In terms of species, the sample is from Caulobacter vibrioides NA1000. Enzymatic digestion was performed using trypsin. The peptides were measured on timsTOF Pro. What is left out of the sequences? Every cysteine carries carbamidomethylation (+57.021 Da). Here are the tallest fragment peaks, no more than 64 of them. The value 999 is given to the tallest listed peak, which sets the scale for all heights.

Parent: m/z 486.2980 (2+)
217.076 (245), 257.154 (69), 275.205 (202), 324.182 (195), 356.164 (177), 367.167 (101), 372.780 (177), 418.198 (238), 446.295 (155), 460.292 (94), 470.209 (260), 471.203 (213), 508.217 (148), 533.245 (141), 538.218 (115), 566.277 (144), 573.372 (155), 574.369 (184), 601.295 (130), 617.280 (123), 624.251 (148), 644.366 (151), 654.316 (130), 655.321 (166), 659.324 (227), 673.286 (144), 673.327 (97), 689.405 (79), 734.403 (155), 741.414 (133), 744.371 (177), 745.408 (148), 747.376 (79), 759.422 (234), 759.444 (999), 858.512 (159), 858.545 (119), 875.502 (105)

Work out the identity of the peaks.
* 460.292 = y4
* 573.372 = y5 +L
* 759.444 = y7 +AD
* 858.512 = y8 +V

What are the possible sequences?
IVADLGQKK
ID confidence: 0.99

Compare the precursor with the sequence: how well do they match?
The calculated m/z comes out at 486.2978, for an error of +0.3 ppm.

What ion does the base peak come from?
m/z 759.444 = y7; the last 7 residues (ADLGQKK), charge 1+.

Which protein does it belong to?
Putative aldolase class 2 protein CC_1201 (CC_1201, Q9A8Z4), residues 162 to 170.

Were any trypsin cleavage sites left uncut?
After K8; 1 in total.